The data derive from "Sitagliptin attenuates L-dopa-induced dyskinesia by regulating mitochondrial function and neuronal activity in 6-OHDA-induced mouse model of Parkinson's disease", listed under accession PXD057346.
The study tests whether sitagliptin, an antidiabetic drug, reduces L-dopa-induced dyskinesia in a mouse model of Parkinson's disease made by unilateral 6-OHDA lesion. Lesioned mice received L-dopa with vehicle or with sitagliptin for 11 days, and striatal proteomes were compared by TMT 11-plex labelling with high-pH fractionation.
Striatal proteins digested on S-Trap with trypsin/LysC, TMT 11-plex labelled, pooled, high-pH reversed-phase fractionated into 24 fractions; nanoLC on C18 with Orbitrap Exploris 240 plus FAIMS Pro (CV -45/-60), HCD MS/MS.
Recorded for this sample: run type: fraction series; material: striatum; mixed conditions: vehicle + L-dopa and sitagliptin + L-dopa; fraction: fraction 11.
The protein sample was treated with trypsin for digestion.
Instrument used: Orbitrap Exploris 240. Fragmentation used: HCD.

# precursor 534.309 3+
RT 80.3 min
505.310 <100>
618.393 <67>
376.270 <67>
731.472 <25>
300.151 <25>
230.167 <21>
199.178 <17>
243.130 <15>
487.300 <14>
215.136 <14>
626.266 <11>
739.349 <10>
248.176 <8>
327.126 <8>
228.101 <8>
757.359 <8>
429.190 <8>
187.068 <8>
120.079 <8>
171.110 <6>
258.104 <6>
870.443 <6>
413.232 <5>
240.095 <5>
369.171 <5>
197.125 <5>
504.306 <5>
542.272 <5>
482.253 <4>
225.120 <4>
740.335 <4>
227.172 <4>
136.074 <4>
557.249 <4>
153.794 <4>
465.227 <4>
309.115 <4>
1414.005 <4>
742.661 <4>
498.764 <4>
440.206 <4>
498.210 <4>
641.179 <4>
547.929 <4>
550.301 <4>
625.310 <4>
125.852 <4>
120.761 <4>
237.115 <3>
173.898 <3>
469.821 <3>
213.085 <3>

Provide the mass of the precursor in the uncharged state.
1599.905 Da; that is (m/z − 1.00728) times 3.

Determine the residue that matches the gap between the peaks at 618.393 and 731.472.
Observed difference: 113.079. Matching residue: leucine or isoleucine (L/I). Residue mass: 113.084.

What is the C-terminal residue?
Residue: lysine (K).

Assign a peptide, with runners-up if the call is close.
IGELEQSLLLEK[TMT6plex]
How sure: 99%

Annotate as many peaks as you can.
505.310 = y2 | 618.393 = y3 | 376.270 = y1 | 731.472 = y4 | 300.151 = b3 | 230.167 = whole tag | 199.178 = internal LL-CO | 243.130 = internal EL | 487.300 = y2-H2O | 215.136 = internal EL-CO | 739.349 = b7-H2O | 757.359 = b7 | 429.190 = internal GELE | 187.068 = internal GE | 171.110 = b2 | 258.104 = internal EQ | 870.443 = b8 | 413.232 = b4 | 240.095 = internal EQ-H2O | 542.272 = b5 | 225.120 = internal EL-H2O | 740.335 = b7-NH3 | 227.172 = internal LL

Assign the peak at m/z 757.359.
m/z 757.359 is assigned as b7, that is, the first 7 residues (IGELEQS), charge 1+.